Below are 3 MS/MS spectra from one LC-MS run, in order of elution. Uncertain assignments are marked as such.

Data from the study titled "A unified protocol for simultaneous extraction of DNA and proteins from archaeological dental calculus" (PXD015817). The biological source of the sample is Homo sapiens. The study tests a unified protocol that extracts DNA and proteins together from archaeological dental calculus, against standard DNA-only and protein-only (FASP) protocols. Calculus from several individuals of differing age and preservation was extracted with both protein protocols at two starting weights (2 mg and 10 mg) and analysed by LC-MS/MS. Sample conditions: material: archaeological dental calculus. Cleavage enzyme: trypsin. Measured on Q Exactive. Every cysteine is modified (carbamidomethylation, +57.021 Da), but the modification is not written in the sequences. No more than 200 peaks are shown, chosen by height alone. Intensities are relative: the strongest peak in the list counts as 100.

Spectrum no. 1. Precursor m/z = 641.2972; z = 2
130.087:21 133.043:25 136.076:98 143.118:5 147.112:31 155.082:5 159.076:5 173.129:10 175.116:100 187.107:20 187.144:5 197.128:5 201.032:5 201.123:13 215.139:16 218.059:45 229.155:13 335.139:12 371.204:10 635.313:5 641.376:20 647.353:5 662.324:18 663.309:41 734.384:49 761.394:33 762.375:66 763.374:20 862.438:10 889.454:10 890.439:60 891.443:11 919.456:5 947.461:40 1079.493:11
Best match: DVRQ(deam)YVQGCGV (55%); DVRQYVQ(deam)GCGV (40%)
The site of the modification is ambiguous.
Fragment annotation for the leading candidate: 335.139 y3; 371.204 b3; 663.309 b5; 762.375 b6; 890.439 b7; 947.461 b8; 187.107 a2; 635.313 a5; 734.384 a6; 862.438 a7; 218.059 internal GC; 133.043 C(cam) immonium; 136.076 Y immonium; 763.374 b6 iso1; 891.443 b7 iso1

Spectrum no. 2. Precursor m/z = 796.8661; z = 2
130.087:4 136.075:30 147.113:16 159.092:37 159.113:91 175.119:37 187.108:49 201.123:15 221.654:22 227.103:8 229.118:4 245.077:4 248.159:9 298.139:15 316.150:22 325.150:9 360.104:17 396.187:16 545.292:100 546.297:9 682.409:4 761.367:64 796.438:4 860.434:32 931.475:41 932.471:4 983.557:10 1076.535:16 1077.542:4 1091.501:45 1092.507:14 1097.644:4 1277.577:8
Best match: SVQ(deam)WCAVSQ(deam)PEATK (99%)
Chemical formula: C68H105N17O25S
Intensity explained: 77%
Residues whose order the peaks leave open: S1-V2, S8-Q9, P10-A12
Fragment annotation: 147.113 y1; 248.159 y2; 545.292 y5; 761.367 y7; 860.434 y8; 931.475 y9; 1091.501 y10; 1277.577 y11; 187.108 b2; 316.150 b3; 130.087 y1-NH3; 298.139 b3-H2O; 159.113 a2; 201.123 internal VQ(deam)-CO; 227.103 internal Q(deam)P; 229.118 internal VQ(deam); 159.092 W immonium; 546.297 y5 iso1; 932.471 y9 iso1; 1092.507 y10 iso1

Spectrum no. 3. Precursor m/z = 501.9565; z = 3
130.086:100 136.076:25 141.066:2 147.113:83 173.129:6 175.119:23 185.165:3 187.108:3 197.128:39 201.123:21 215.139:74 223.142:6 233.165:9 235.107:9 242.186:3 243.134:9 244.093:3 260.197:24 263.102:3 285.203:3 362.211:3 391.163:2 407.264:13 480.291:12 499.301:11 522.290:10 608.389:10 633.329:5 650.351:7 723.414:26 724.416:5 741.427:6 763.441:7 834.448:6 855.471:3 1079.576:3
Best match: ELVRKDLQN(deam)FLK (98%)
Chemical formula: C68H114N18O20
Intensity explained: 74%
Residues whose order the peaks leave open: E1-L2, V3-D6
Fragment annotation: 147.113 y1; 260.197 y2; 407.264 y3; 522.290 y4; 650.351 y5; 763.441 y6; 243.134 b2; 741.427 b6; 130.086 y1-NH3; 242.186 y2-H2O; 633.329 y5-NH3; 480.291 b4-H2O; 608.389 b5-H2O; 723.414 b6-H2O; 362.211 b6-H2O(2+); 1079.576 b9-H2O; 215.139 a2; 235.107 internal N(deam)F-CO; 244.093 internal QN(deam); 263.102 internal N(deam)F; 285.203 internal RK; 391.163 internal QN(deam)F; 499.301 internal VRKD; 724.416 b6-H2O iso1